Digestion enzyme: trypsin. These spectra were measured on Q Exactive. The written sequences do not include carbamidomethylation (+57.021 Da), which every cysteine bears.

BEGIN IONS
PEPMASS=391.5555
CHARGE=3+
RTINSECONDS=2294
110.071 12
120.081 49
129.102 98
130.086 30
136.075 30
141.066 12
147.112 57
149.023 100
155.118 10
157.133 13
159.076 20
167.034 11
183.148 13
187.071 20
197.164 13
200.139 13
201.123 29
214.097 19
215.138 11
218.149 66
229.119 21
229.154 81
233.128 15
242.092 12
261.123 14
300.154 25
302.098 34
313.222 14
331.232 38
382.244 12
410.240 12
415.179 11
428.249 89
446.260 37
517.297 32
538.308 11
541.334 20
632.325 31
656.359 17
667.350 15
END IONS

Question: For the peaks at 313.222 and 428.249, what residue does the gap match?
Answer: gap=115.027; residue=aspartate (D); residue mass=115.027

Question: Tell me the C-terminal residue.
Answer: K = lysine.

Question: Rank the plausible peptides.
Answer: KLADIDADLAK
ID confidence: confident
Competing matches: none found

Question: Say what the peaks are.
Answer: y1 +K = 147.11; y2 +A = 218.15; y3 +L = 331.23; y4 +D = 446.26; y5 +A = 517.30; y6 +D = 632.33; b3 +KLA = 313.22; b4 +D = 428.25; b5 +I = 541.33; b6 +D = 656.36; y1-H2O = 129.10; y1-NH3 = 130.09; y2-H2O = 200.14; y2-NH3 = 201.12; b4-H2O = 410.24; internal AD-CO = 159.08; internal AD = 187.07; internal DI = 229.12; internal LAD = 300.15; internal DAD = 302.10; internal ADID = 415.18

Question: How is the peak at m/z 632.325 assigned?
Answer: The peak at m/z 632.325 is y6: the last 6 residues (DADLAK), charge 1+.